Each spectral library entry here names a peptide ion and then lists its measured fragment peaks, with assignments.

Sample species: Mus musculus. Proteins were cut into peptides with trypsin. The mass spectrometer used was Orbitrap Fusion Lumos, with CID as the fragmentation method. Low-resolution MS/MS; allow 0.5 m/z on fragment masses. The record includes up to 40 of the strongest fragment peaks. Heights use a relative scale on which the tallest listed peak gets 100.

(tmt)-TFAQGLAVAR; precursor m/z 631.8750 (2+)
229.07 10 y2-NH3
230.16 29
287.24 12
303.17 13 a1
331.16 34 b1
367.64 23
416.22 15 y4
424.20 46
450.38 12 a2
459.77 30
478.22 27 b2
547.99 11
549.28 41 b3
582.27 27
586.33 36 y6
599.91 12
609.79 67
610.60 18
614.02 13
616.22 17
617.81 14
622.95 91 precursor-H2O++
677.34 38 b4
695.46 10
714.39 39 y7
734.39 72 b5
785.41 49 y8
847.48 45 b6
918.54 80 b7
932.47 100 y9
933.45 16 y9 isotope
1017.52 60 b8
1033.58 53
1088.56 53 b9
1089.49 12 b9 isotope
1104.55 69
1105.56 92
1106.61 51
1107.60 58
1108.59 58
Certainty: near certain, 99%

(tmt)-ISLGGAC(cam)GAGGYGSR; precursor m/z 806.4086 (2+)
315.21 8 a1
343.20 14 b1
430.22 16 b2
515.29 8 a3
543.33 12 b3
600.42 9 b4
613.79 12
656.90 8
718.29 12
721.81 8
724.30 11 y8
728.36 11 b6
742.15 9
760.84 11
765.65 8
770.50 8
774.69 100
775.80 8
782.35 13
784.42 13
785.16 12
788.42 17
789.35 8
797.45 35 precursor-H2O++
884.26 9 y9
888.45 9 b7
1012.39 16 y11
1016.58 14 b9
1069.46 41 y12
1130.56 12 b11
1182.46 17 y13
1269.51 77 y14
1270.54 9 y14 isotope
1293.61 10 b12
1382.62 10
1453.61 15
1454.60 27
1455.59 14
1456.63 12
1457.66 22
Certainty: near certain, 99%

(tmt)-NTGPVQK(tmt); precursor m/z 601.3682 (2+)
230.16 7
315.23 3
343.19 6
344.15 4 b1
376.24 5 y1
400.17 2
430.23 6
445.21 3 b2
502.21 4 b3
504.30 4 y2
529.17 3
558.23 2
569.73 100
570.58 3
579.50 8
583.51 4
586.39 3 y3-NH3
592.27 5
592.90 16
610.34 4
614.28 4
698.31 2 b5
700.32 5 y4
757.46 5 y5
772.36 9
773.29 2
812.44 3
826.44 4 b6
844.44 2
858.49 6 y6
859.40 12
860.40 3
972.43 4
1027.52 3
1043.54 9
1044.51 13
1045.52 7
1046.57 9
1047.49 7
1048.51 3
Certainty: very likely, 95%